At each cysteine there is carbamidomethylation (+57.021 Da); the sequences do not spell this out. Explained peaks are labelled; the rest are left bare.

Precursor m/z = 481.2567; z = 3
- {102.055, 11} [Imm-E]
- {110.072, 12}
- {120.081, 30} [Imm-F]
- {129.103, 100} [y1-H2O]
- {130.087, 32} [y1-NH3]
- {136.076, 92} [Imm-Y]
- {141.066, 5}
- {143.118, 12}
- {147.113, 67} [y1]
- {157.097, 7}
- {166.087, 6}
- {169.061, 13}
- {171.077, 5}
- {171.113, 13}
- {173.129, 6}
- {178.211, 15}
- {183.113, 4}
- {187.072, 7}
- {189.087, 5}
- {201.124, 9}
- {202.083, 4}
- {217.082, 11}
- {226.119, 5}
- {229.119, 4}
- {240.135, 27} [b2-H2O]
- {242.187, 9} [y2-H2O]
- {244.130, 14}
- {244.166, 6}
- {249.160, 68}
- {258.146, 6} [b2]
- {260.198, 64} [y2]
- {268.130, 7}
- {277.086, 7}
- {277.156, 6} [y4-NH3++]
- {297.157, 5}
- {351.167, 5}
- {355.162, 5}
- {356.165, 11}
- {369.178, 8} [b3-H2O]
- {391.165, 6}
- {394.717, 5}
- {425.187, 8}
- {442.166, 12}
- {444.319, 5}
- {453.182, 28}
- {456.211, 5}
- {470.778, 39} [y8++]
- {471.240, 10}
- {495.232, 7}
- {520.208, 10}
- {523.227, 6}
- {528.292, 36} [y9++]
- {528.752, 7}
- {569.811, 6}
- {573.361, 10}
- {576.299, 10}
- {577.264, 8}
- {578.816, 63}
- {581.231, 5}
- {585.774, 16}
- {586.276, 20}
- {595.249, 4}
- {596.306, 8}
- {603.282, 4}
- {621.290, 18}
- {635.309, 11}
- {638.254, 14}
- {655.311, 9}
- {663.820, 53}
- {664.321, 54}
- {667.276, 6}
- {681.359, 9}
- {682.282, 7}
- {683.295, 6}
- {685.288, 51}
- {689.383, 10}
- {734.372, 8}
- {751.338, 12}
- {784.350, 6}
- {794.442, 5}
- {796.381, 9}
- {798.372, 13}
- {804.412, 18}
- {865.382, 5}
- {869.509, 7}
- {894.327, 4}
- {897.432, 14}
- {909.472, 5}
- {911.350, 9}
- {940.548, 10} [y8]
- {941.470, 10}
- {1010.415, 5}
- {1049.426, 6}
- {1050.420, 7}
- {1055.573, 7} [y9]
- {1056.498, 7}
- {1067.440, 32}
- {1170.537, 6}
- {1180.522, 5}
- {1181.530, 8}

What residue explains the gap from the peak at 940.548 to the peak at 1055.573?
Here the gap is 115.025, a match for asparagine (N) with deamidation with its residue mass of 115.027.

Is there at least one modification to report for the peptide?
Yes (deamidation on N4).

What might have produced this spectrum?
KEEN(+0.98)TLVGFYIK [high, 99%]

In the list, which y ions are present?
y1, y2, y8 and y9.